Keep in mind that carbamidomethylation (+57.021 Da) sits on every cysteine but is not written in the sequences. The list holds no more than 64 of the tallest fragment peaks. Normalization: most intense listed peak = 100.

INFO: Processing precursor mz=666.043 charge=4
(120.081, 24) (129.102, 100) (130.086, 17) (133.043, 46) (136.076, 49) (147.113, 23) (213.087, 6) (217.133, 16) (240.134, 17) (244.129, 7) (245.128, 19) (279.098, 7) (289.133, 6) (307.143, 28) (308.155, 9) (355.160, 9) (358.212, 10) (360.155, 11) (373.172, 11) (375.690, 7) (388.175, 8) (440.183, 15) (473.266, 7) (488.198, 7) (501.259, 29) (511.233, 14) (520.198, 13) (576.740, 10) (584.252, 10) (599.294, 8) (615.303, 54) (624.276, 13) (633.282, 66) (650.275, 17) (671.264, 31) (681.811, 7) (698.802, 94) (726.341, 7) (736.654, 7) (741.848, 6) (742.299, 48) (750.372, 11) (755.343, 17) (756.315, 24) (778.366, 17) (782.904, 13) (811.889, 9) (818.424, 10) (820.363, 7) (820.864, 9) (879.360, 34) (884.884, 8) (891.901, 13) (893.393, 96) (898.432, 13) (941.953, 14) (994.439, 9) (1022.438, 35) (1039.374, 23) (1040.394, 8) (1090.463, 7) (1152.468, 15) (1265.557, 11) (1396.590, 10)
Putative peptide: CRAINYDEKDPFLCHACGFCK
How sure: confident
Alternatives: -
Modified residues: only the fixed ones; Chemical formula: C113H169N33O34S4; Calculated mass: 2660.1393 Da; Matched intensity: 90%; From protein: Protein purity of essence (LOC113494523, A0A7E5VK81); Position in protein: 3714-3734; Taxon: Trichoplusia ni; Measured neutral mass: 2660.143 Da; Stretches of unproven order: C1-A3
Ions assigned:
(120.081, 24)(F immonium) (129.102, 100)(y1-18) (130.086, 17)(y1-17) (133.043, 46)(a1) (136.076, 49)(Y immonium) (147.113, 23)(y1) (213.087, 6)(int. DP) (217.133, 16)(int. PF-28) (240.134, 17)(none) (244.129, 7)(int. KD) (245.128, 19)(int. PF) (279.098, 7)(int. YD) (289.133, 6)(y2-18) (307.143, 28)(y2) (308.155, 9)(b5^2) (355.160, 9)(int. DEK-18) (358.212, 10)(int. PFL) (360.155, 11)(int. DPF) (373.172, 11)(int. DEK) (375.690, 7)(none) (388.175, 8)(b3) (440.183, 15)(y7^2) (473.266, 7)(a4) (488.198, 7)(int. DEKD) (501.259, 29)(b4) (511.233, 14)(y4) (520.198, 13)(y8^2) (576.740, 10)(y9^2) (584.252, 10)(none) (599.294, 8)(none) (615.303, 54)(b5) (624.276, 13)(b10-18^2) (633.282, 66)(b10^2) (650.275, 17)(y10^2) (671.264, 31)(y5) (681.811, 7)(b11^2) (698.802, 94)(y11^2) (726.341, 7)(int. PFLCHA) (736.654, 7)(b18^3) (741.848, 6)(none) (742.299, 48)(y6) (750.372, 11)(a6) (755.343, 17)(b12^2) (756.315, 24)(y12^2) (778.366, 17)(b6) (782.904, 13)(none) (811.889, 9)(b13^2) (818.424, 10)(none) (820.363, 7)(y13^2) (820.864, 9)(y13^2 iso1) (879.360, 34)(y7) (884.884, 8)(y14^2) (891.901, 13)(b14^2) (893.393, 96)(b7) (898.432, 13)(none) (941.953, 14)(none) (994.439, 9)(a8) (1022.438, 35)(b8) (1039.374, 23)(none) (1040.394, 8)(none) (1090.463, 7)(none) (1152.468, 15)(y9) (1265.557, 11)(b10) (1396.590, 10)(y11)

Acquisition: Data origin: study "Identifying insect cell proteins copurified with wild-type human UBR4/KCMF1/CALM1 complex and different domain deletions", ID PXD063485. The specimen is from Trichoplusia ni. Experimental condition: strain: High Five cells; material: purified recombinant human UBR4/KCMF1/CALM1 complex with copurified insect proteins; extract: HisTrap affinity and size-exclusion purification. Enzyme used for proteolysis: trypsin. Instrument and fragmentation method: Orbitrap Exploris 480, HCD.